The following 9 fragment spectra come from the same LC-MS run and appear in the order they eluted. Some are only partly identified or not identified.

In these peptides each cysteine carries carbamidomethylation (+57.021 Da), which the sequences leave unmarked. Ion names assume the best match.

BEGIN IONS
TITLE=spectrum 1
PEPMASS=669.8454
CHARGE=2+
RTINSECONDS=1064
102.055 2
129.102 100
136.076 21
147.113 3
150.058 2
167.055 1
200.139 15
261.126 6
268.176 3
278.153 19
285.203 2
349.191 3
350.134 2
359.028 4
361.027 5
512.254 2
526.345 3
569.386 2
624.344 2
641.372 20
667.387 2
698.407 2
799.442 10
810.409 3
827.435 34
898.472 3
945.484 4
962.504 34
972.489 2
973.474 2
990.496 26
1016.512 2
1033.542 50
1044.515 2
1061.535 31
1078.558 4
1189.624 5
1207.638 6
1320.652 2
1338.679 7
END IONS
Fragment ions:
* 150.058 = y1 +M
* 278.153 = y2 +K
* 349.191 = y3 +A
* 512.254 = y4 +Y
* 285.203 = b2 +KR
* 526.345 = b4 +IQ
* 641.372 = b5 +D
* 827.435 = b7 +GE
* 990.496 = b8 +Y
* 1061.535 = b9 +A
* 1189.624 = b10 +K
* 261.126 = y2-NH3
* 268.176 = b2-NH3
* 624.344 = b5-NH3
* 810.409 = b7-NH3
* 972.489 = b8-H2O
* 973.474 = b8-NH3
* 1044.515 = b9-NH3
* 799.442 = a7
* 962.504 = a8
* 1033.542 = a9
* 1338.679 = precursor
* 200.139 = internal AK
* 350.134 = internal GEY
* 102.055 = Imm-E
* 136.076 = Imm-Y
Best hit: KRIQDGEYAKM 99%
Source protein: Ketol-acid reductoisomerase (NADP(+)) (ilvC, Q9HVA2)

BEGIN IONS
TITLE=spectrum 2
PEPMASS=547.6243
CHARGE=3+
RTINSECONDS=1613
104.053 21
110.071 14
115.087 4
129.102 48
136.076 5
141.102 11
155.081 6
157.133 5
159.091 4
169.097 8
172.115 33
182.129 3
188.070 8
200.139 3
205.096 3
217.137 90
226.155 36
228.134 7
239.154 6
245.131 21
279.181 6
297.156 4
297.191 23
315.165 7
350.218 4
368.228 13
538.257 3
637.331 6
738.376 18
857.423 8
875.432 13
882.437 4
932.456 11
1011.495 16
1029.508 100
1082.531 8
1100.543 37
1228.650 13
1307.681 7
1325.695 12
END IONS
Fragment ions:
* 538.257 = y4
* 637.331 = y5 +V
* 738.376 = y6 +T
* 875.432 = y7 +H
* 932.456 = y8 +G
* 1029.508 = y9 +P
* 1100.543 = y10 +A
* 1228.650 = y11 +K
* 1325.695 = y12 +P
* 245.131 = b2 +MI
* 857.423 = y7-H2O
* 1011.495 = y9-H2O
* 1082.531 = y10-H2O
* 1307.681 = y12-H2O
* 217.137 = a2
* 141.102 = internal AP-CO
* 155.081 = internal PG
* 169.097 = internal AP
* 200.139 = internal KA
* 226.155 = internal PK
* 297.191 = internal APK
* 368.228 = internal APKA
* 104.053 = Imm-M
* 110.071 = Imm-H
Best hit: MIAPKAPGHTVRSEF 99%
Source protein: Ketol-acid reductoisomerase (NADP(+)) (ilvC, Q9HVA2)

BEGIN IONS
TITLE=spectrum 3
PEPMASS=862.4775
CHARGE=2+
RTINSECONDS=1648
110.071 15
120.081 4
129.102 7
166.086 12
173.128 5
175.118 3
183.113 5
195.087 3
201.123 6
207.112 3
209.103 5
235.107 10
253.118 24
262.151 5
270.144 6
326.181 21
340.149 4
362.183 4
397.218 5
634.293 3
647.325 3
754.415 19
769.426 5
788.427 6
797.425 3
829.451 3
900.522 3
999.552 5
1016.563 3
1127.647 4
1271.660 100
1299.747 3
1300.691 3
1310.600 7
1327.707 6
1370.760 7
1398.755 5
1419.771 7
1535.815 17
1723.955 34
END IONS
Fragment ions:
* 326.181 = y3 +HGL
* 397.218 = y4 +A
* 829.451 = b9
* 999.552 = b11 +VA
* 1127.647 = b12 +K
* 1327.707 = b14 +AE
* 1398.755 = b15 +A
* 1535.815 = b16 +H
* 129.102 = a2
* 1370.760 = a15
* 110.071 = Imm-H
Best hit: VGLRSGSATVAKAEAHGL 90%
Source protein: Ketol-acid reductoisomerase (NADP(+)) (ilvC, Q9HVA2)

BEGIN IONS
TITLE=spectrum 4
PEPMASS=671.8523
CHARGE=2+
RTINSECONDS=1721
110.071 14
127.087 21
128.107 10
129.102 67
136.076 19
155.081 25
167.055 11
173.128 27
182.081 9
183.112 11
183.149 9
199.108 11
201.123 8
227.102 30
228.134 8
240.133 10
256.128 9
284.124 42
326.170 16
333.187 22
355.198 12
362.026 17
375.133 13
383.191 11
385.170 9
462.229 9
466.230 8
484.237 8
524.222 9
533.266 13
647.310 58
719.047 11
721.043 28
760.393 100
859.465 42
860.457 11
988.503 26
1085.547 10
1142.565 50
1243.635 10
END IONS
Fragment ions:
* 333.187 = y3 +SRA
* 462.229 = y4 +E
* 533.266 = y5 +A
* 647.310 = y6 +N
* 760.393 = y7 +I
* 859.465 = y8 +V
* 988.503 = y9 +E
* 1085.547 = y10 +P
* 1142.565 = y11 +G
* 1243.635 = y12 +T
* 201.123 = b2 +VT
* 355.198 = b4 +GP
* 484.237 = b5 +E
* 183.112 = b2-H2O
* 240.133 = b3-H2O
* 466.230 = b5-H2O
* 173.128 = a2
* 127.087 = internal GP-CO
* 155.081 = internal GP
* 199.108 = internal PE-CO
* 227.102 = internal PE
* 228.134 = internal IN
* 256.128 = internal TGP
* 284.124 = internal GPE
* 326.170 = internal PEV
* 383.191 = internal GPEV
* 385.170 = internal TGPE
Best hit: VTGPEVINAESRA 99%
Source protein: Ketol-acid reductoisomerase (NADP(+)) (ilvC, Q9HVA2)

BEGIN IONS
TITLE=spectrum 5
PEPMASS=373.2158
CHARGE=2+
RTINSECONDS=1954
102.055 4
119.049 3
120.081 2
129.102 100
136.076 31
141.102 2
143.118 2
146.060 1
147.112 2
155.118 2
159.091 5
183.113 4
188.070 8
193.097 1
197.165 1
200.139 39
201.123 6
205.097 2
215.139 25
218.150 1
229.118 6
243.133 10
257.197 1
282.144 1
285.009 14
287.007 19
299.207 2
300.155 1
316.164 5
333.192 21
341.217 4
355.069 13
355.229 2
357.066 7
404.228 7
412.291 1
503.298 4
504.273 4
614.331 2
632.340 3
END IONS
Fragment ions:
* 205.097 = y1 +W
* 504.273 = y4 +IVS
* 632.340 = y6 +AG
* 355.229 = b4
* 614.331 = y6-H2O
* 159.091 = Imm-W
Best hit: LAGIVSW 55%

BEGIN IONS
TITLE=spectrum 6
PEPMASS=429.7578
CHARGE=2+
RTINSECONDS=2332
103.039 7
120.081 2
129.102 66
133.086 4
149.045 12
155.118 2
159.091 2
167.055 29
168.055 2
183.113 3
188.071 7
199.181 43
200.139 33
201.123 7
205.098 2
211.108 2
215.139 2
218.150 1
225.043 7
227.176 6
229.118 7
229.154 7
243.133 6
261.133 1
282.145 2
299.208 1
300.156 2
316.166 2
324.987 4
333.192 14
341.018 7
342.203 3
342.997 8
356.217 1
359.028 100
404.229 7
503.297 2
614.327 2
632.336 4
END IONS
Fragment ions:
* 205.098 = y1 +W
* 333.192 = y2 +K
* 404.229 = y3 +A
* 503.297 = y4 +V
* 632.336 = y5 +E
* 227.176 = b2 +LI
* 356.217 = b3 +E
* 316.166 = y2-NH3
* 614.327 = y5-H2O
* 199.181 = a2
* 282.145 = internal EVA-H2O
* 299.208 = internal VAK
* 300.156 = internal EVA
* 342.203 = internal IEV
* 159.091 = Imm-W
Best hit: LIEVAKW 95%
Source protein: Putative 2C-like protein phosphatase (PA4673.14, C6JW52)

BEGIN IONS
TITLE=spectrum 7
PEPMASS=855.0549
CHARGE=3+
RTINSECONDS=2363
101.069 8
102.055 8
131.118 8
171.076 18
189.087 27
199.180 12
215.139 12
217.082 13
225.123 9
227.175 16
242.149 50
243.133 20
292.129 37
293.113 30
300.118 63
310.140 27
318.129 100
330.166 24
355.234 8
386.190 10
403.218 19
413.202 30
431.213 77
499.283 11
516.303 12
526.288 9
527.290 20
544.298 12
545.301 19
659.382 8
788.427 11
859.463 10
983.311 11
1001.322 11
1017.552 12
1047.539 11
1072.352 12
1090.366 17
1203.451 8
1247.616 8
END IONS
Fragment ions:
* 659.382 = y6
* 788.427 = y7 +E
* 859.463 = y8 +A
* 1047.539 = y10 +ST
* 1247.616 = y12 +EA
* 1090.366 = b10
* 1203.451 = b11 +I
* 1001.322 = b9-H2O
* 1072.352 = b10-H2O
* 102.055 = Imm-E
Best hit: CSGHDNCSTAIIEASTAESIGNIR 90%
Source protein: Putative 2C-like protein phosphatase (PA4673.14, C6JW52)

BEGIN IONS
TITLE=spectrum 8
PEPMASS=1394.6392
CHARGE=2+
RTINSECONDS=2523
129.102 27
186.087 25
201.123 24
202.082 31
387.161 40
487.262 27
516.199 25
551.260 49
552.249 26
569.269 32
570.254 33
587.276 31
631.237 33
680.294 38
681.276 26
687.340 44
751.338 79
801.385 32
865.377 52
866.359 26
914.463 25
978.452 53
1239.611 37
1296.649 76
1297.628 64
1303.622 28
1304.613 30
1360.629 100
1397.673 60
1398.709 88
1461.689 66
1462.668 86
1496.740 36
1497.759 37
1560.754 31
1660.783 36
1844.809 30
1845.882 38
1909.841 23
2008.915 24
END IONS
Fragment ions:
* 551.260 = y5
* 680.294 = y6 +E
* 751.338 = y7 +A
* 865.377 = y8 +N
* 978.452 = y9 +I
* 1303.622 = y12 +PEV
* 1360.629 = y13 +G
* 1461.689 = y14 +T
* 1560.754 = y15 +V
* 201.123 = b2 +SI
* 587.276 = b6
* 487.262 = y5-CH4SO
* 687.340 = y7-CH4SO
* 914.463 = y9-CH4SO
* 1296.649 = y13-CH4SO
* 1845.882 = y18-CH4SO
* 569.269 = b6-H2O
* 570.254 = b6-NH3
* 387.161 = internal SNNA
Best hit: SISNNAEYGEYVTGPEVINAESRAAM(+15.99) 90%
Source protein: Ketol-acid reductoisomerase (NADP(+)) (ilvC, Q9HVA2)

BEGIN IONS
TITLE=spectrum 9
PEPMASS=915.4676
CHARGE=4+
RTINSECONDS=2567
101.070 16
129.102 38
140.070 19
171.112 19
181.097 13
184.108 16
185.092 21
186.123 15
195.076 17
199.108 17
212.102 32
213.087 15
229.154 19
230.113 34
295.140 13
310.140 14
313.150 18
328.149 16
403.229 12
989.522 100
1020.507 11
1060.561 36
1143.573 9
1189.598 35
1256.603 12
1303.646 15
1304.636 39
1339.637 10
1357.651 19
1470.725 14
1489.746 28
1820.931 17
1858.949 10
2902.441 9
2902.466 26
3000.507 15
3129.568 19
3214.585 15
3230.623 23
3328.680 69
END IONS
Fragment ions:
* 989.522 = y9
* 1060.561 = y10 +A
* 1189.598 = y11 +E
* 1304.636 = y12 +N(+0.98)
* 1489.746 = y14 +GK
* 1858.949 = y18
* 2902.466 = y27
* 3328.680 = y31
* 230.113 = b2 +QT
* 3214.585 = y30-NH3
* 212.102 = b2-H2O
* 213.087 = b2-NH3
* 313.150 = b3-H2O
* 101.070 = a1
* 171.112 = internal LG
* 181.097 = internal TP-H2O
* 185.092 = internal PS
* 186.123 = internal GK
* 199.108 = internal TP
* 310.140 = internal PTE-H2O
* 328.149 = internal PTE
Best hit: QTTPTEVTQITRDDTIAGQLGKN(+0.98)EAPSSRTSELL 75%; else QTTPTEVTQITRDDTIAGQ(+0.98)LGKNEAPSSRTSELL 5%

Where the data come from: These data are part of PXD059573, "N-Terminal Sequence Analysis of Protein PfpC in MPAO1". The sample derives from Pseudomonas aeruginosa PAO1. A Coomassie-stained gel band of the protein PfpC from Pseudomonas aeruginosa MPAO1 was digested in-gel and analysed by LC-MS/MS. The aim was to map its N-terminal sequence and detect its degradation. Conditions of this sample: strain: MPAO1; extract: in-gel protease digest. Digestion was done with chymotrypsin. These spectra were measured on Q Exactive HF.